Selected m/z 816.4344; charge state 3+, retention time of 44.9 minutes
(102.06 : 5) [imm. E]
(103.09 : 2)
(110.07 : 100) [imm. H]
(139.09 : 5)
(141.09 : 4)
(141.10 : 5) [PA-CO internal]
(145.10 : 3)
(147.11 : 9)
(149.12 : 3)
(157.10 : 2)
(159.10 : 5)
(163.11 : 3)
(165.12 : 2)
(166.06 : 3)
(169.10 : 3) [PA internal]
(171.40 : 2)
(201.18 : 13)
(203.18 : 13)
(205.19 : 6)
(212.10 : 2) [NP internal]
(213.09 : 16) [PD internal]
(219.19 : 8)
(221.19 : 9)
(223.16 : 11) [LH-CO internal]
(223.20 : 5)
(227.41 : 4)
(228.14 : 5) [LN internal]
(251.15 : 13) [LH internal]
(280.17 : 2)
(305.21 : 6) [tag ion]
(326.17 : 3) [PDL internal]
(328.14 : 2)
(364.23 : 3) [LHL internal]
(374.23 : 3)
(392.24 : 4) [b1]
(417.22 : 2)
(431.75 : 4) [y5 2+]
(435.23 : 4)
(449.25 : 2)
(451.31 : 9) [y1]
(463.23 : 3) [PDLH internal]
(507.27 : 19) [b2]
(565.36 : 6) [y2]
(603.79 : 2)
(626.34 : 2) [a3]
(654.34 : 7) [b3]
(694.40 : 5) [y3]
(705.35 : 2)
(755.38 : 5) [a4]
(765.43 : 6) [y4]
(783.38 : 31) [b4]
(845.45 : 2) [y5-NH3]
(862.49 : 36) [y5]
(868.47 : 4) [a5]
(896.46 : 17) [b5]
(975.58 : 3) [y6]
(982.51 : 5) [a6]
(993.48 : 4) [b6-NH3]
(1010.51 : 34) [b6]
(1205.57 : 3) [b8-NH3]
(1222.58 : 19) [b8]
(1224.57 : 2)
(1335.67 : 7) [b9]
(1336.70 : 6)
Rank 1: [+304.2054]-SDFELNPDLHLPAENK[+304.2054] 0.99
Elemental formula: C95[13C]14H171N27[15N]2O34; Calculated monoisotopic mass: 2446.2954 Da; Precursor error: -5.7 ppm; Bond coverage: 14 of 15; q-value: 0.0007; Measured neutral mass: 2446.281 Da

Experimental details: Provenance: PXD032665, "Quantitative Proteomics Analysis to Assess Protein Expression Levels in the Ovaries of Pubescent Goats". The sample analysed here came from Capra hircus. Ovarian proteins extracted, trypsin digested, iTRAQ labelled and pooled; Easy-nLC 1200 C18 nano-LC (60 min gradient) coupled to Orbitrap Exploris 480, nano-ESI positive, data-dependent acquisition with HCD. Recorded for this sample: strain: Anhui white goat; material: ovary; itraq mix: prepubertal and pubertal ovaries. Digested with trypsin.